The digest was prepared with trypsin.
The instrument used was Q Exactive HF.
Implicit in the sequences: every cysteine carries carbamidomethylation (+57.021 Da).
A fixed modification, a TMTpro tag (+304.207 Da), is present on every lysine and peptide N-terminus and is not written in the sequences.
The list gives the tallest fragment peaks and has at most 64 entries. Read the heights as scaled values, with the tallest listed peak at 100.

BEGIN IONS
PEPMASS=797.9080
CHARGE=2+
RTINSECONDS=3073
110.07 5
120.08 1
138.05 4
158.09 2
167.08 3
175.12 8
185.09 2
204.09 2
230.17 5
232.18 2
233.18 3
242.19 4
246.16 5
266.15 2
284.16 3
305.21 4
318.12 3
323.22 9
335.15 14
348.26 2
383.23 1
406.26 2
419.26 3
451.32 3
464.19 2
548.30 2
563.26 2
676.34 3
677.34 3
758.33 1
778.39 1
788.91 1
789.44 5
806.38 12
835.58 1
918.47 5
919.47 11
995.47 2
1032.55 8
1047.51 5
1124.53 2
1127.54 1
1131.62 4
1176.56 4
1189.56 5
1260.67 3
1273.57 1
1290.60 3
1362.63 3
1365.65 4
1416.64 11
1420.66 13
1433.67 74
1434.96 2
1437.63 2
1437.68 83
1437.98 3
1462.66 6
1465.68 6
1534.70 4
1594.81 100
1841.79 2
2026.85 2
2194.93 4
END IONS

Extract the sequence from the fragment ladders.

The precursor at m/z 797.9080, charge 2+, has a neutral mass of 1593.801 Da.

y series, C-terminal residue first, counted from water plus a proton (19.018):
y1 175.12: +156.10 = R
y2 335.15: +160.03 = C(+57.02)
y3 464.19: +129.04 = E
y4 563.26: +99.07 = V
y5 676.34: +113.08 = L/I
y7 918.47: +242.13 = possibly E + L/I (order not shown)
y8 1047.51: +129.04 = E
y9 1176.56: +129.05 = E
From the last y ion to the intact peptide (MH+): 418.25 = N with the terminal +304.21

The b ions, taken from the N-terminus, build up from a proton (1.007):
b1 419.26: +418.25 = N with the terminal +304.21
b2 548.30: +129.04 = E
b3 677.34: +129.04 = E
b4 806.38: +129.04 = E
b5 919.47: +113.09 = L/I
b6 1032.55: +113.08 = L/I
b7 1131.62: +99.07 = V
b8 1260.67: +129.05 = E
Last b ion to MH+ minus water: 316.13 = possibly C(+57.02) + R (order not shown)

The peptide that matches is NEEEILVECR, with a calculated mass of 1593.799 Da. The steps do not tell L from I, so the letters chosen there are not shown by the ladders.

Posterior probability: 99%
Peak identities:
mz,ion
158.09,y1-NH3
175.12,y1
305.21,intact tag
318.12,y2-NH3
335.15,y2
419.26,b1
464.19,y3
548.30,b2
563.26,y4
676.34,y5
677.34,b3
778.39,a4
806.38,b4
918.47,y7
919.47,b5
1032.55,b6
1047.51,y8
1131.62,b7
1176.56,y9
1260.67,b8
1594.81,precursor